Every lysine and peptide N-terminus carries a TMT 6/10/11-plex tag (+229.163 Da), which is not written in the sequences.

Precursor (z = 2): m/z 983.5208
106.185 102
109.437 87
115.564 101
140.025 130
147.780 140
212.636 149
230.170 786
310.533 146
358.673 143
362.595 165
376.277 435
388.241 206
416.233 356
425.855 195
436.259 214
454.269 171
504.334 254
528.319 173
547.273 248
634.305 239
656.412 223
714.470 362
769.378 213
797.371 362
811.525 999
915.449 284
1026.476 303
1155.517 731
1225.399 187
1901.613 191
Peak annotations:
mz,ion
376.277,y1
504.334,y2
714.470,y4
811.525,y5
416.233,b2
547.273,b3
634.305,b4
797.371,b5
1026.476,b7
1155.517,b8
388.241,a2
769.378,a5
230.170,cleaved tag
Best hit: GEMSYTQEPPIQK, 0.99
Modifications: only the fixed ones | Chemical formula: C81[13C]8H142N18[15N]2O27S | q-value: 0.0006 | Precursor neutral mass: 1965.027 Da

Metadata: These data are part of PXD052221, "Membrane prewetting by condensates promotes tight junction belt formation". The biological source of the sample is Canis lupus familiaris. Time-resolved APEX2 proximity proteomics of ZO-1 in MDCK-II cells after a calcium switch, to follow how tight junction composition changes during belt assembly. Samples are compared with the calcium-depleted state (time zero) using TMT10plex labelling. Recorded for this sample: strain: MDCK-II. The enzyme used for digestion was trypsin. Acquisition instrument: Orbitrap Fusion Lumos.